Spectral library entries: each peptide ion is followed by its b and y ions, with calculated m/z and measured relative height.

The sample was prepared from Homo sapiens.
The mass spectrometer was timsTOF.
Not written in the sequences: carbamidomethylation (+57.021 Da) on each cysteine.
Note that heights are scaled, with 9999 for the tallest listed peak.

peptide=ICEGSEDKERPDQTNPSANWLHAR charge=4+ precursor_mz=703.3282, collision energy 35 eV
(274.122 2788) <b2+>
(341.693 3225) <y5++>
(383.215 3769) <y3+>
(398.714 5136) <y6++>
(403.165 3115) <b3+>
(496.299 3442) <y4+>
(526.275 8139) <y9++>
(682.378 2295) <y5+>
(708.807 3169) <b12++>
(796.421 6230) <y6+>
(867.458 9999) <y7+>
(880.381 3225) <b15++>
(946.462 5356) <y16++>
(954.490 3989) <y8+>
(1051.543 2131) <y9+>
(1064.964 4262) <b19++>
(1158.003 2021) <b20++>
(1204.526 3606) <b10+>
(1394.692 3442) <y12+>

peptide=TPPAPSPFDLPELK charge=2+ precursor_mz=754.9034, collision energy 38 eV
(260.197 1949) <y2+>
(367.198 5000) <b4+>
(464.250 5000) <b5+>
(486.292 2119) <y4+>
(551.282 7455) <b6+>
(599.376 8476) <y5+>
(714.403 3388) <y6+>
(795.404 9999) <b8+>
(958.524 5336) <y8+>
(1023.515 6777) <b10+>
(1045.556 4575) <y9+>
(1142.609 6269) <y10+>
(1213.646 5082) <y11+>
(1249.610 6777) <b12+>
(1310.699 4575) <y12+>

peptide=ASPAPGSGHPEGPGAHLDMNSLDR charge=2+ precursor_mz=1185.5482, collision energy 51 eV
(490.262 6376) <y4+>
(604.305 9999) <y5+>
(625.294 2624) <b8+>
(735.345 6498) <y6+>
(762.353 7001) <b9+>
(963.456 5126) <y8+>
(988.448 6000) <b11+>

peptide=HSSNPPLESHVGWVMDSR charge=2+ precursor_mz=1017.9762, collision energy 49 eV
(262.151 9213) <y2+>
(377.178 6469) <y3+>
(426.173 7353) <b4+>
(508.218 8529) <y4+>
(607.287 4902) <y5+>
(733.363 5097) <b7+>
(850.388 2451) <y7+>
(862.405 6469) <b8+>
(949.437 5292) <b9+>
(949.456 8236) <y8+>
(1086.496 1960) <b10+>
(1173.547 4707) <y10+>
(1185.565 5000) <b11+>
(1302.590 9999) <y11+>

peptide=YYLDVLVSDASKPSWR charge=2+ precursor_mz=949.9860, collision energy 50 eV
(327.134 6161) <b2+>
(545.283 9394) <y4+>
(555.245 8686) <b4+>
(654.313 6059) <b5+>
(760.410 5556) <y6+>
(767.397 5859) <b6+>
(831.447 8583) <y7+>
(946.474 4646) <y8+>
(1033.506 7475) <y9+>
(1132.575 3737) <y10+>
(1245.659 9999) <y11+>
(1459.754 1919) <y13+>

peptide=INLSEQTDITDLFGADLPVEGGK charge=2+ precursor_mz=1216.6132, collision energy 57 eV
(341.218 1243) <b3+>
(390.198 2425) <y4+>
(428.250 5800) <b4+>
(489.267 3608) <y5+>
(557.293 4733) <b5+>
(586.320 5561) <y6+>
(685.352 9999) <b6+>
(699.404 2130) <y7+>
(786.399 3669) <b7+>
(814.430 3549) <y8+>
(885.468 3371) <y9+>
(901.426 3964) <b8+>
(942.489 3195) <y10+>
(1014.510 2071) <b9+>
(1089.557 2839) <y11+>
(1115.558 4970) <b10+>
(1230.585 2780) <b11+>
(1317.668 3371) <y13+>
(1418.716 3371) <y14+>
(1531.800 2959) <y15+>

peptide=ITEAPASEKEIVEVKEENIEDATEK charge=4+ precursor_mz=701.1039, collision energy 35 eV
(377.203 4284) <y3+>
(415.219 9389) <b4+>
(448.240 6020) <y4+>
(563.267 7143) <y5+>
(653.312 9999) <y11++>
(692.310 8061) <y6+>
(702.846 7143) <y12++>
(767.368 6430) <y13++>
(805.394 6020) <y7+>
(812.943 5610) <b15++>
(816.902 5917) <y14++>
(919.437 5307) <y8+>
(937.965 8163) <y16++>
(941.986 7040) <b17++>
(1048.479 1020) <y9+>
(1056.521 1122) <b10+>
(1110.050 8368) <y19++>
(1177.522 5307) <y10+>
(1194.095 3674) <y21++>
(1213.103 1020) <b22++>
(1632.796 4694) <y14+>

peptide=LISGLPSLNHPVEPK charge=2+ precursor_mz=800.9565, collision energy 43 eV
(244.166 2430) <y2+>
(371.229 7660) <b4+>
(484.313 7851) <b5+>
(569.329 9623) <y5+>
(706.388 9999) <y6+>
(820.431 3830) <y7+>
(933.515 2524) <y8+>
(1020.547 5888) <y9+>
(1117.600 9813) <y10+>
(1374.738 4580) <y13+>

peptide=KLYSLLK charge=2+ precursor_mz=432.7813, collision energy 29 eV
(373.281 4775) <y3+>
(405.250 8193) <b3+>
(460.313 2773) <y4+>
(492.282 2710) <b4+>
(605.366 3872) <b5+>
(623.376 3742) <y5+>
(736.460 9999) <y6+>

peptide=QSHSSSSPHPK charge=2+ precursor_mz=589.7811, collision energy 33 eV
(244.166 7904) <y2+>
(381.224 9516) <y3+>
(565.309 1612) <y5+>
(652.341 5161) <y6+>
(701.285 5644) <b7+>
(739.373 9677) <y7+>
(826.405 8066) <y8+>
(935.397 9999) <b9+>
(963.464 1774) <y9+>

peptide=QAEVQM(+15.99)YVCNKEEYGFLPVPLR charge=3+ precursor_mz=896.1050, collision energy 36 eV
(329.146 9999) <b3+>
(385.256 5380) <y3+>
(428.214 7309) <b4+>
(581.377 5864) <y5+>
(748.829 8896) <b12++>
(841.529 3586) <y7+>
(898.551 6137) <y8+>
(1053.469 8412) <b17++>
(1130.050 4689) <y18++>
(1279.625 6967) <y21++>

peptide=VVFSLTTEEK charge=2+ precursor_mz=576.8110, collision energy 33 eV
(405.198 4919) <y3+>
(506.246 1514) <y4+>
(607.293 3999) <y5+>
(720.377 4055) <y6+>
(807.409 9999) <y7+>
(954.478 5351) <y8+>
(1006.509 1189) <b9+>
(1053.546 3999) <y9+>

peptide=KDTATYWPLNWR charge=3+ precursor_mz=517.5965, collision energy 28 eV
(244.129 3315) <b2+>
(343.193 3947) <y5++>
(416.214 2368) <b4+>
(475.241 3264) <y3+>
(517.262 9999) <b5+>
(588.325 6054) <y4+>
(680.325 3051) <b6+>
(685.378 5527) <y5+>
(866.404 2263) <b7+>
(871.457 3789) <y6+>